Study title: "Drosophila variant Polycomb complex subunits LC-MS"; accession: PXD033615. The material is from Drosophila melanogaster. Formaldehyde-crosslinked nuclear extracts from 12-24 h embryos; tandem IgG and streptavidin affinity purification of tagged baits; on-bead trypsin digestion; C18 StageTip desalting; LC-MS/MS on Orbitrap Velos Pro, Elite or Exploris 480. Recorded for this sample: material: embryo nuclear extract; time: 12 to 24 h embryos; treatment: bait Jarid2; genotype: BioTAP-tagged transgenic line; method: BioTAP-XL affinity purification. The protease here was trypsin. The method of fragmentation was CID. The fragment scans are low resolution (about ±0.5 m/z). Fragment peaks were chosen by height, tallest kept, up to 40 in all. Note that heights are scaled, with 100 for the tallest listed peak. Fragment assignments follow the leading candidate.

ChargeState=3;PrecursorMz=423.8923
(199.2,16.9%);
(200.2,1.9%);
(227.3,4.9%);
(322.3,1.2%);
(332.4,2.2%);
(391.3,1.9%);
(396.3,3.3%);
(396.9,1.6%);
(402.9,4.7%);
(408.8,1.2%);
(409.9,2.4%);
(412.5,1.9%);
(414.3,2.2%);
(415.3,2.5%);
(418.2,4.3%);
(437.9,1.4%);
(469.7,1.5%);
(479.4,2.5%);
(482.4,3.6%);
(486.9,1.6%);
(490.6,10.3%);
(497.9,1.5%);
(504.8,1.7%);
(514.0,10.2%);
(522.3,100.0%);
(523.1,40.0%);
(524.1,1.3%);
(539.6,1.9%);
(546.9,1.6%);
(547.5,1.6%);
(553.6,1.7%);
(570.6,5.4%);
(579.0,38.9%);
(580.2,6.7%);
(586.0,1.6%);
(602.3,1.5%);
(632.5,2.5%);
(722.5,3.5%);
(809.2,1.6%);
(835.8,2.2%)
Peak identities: a2 at 199.2; b2 at 227.3; y3 at 332.4; b7++ at 396.3; y4 at 479.4; y9++ at 522.3; y10++ at 579.0; y6 at 722.5
Peptide: LIAHINEM[Oxidation]GQK - 99%
Mods: oxidation on M8
Molecular formula: C54H92N16O17S
Calculated monoisotopic mass: 1268.6547 Da
Precursor mass error: +0.3 ppm
Intensity explained: 57%
Bonds covered: 5 of 10
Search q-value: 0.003
From protein: Negative elongation factor B (NELF-B, Q9Y113)
Taxon: Drosophila melanogaster
Precursor neutral mass: 1268.655 Da